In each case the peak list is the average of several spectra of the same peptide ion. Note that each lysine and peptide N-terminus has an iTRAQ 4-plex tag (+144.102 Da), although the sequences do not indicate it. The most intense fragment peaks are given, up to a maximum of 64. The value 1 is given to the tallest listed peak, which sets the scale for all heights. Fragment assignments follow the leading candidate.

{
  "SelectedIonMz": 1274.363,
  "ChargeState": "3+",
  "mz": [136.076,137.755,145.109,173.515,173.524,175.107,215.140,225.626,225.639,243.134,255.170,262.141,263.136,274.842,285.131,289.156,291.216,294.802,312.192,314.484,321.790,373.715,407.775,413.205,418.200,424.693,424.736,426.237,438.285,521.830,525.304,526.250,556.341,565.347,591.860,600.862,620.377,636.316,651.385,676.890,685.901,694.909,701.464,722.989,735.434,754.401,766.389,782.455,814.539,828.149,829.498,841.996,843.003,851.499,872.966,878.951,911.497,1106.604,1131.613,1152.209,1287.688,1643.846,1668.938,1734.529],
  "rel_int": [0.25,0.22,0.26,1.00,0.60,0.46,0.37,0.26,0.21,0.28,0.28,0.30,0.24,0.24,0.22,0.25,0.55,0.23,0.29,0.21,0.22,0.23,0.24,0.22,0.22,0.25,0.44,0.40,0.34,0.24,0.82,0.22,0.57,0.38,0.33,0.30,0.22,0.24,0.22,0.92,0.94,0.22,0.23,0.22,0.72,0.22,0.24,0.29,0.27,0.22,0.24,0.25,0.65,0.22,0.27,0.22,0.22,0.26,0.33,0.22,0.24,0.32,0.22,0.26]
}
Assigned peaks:
y1 +K: 291.216
y2 +F: 438.285
y6: 782.455
y7 +E: 911.497
b4: 701.464
b5 +I: 814.539
b5++: 407.775
b7++ +LD: 521.830
b8++ +S: 565.347
b9++ +A: 600.862
b10++ +T: 651.385
b11++ +S: 694.909
b14++ +VIT: 851.499
b8-H2O++: 556.341
b9-H2O++: 591.860
b11-H2O++: 685.901
b12-H2O++: 735.434
b14-NH3++: 843.003
whole tag: 145.109
Proposed peptide: KANVILDSATSVITVPTEFFNQFVESASVFK
Reliability: 0.90
PTMs: only the fixed ones
Chemical formula: C168[13C]9H278N39[15N]3O51
Theoretical neutral mass: 3820.0664 Da
Cleavages seen: 12 of 30
Source protein: Plasmepsin III (PMIII, Q8IM15)
Residues: 331-361
Residues whose order the peaks leave open: K1-V4, L6-D7, V12-T14, V15-V24, S26-V29

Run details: Sampled organism(s): Plasmodium falciparum. The method of fragmentation was HCD.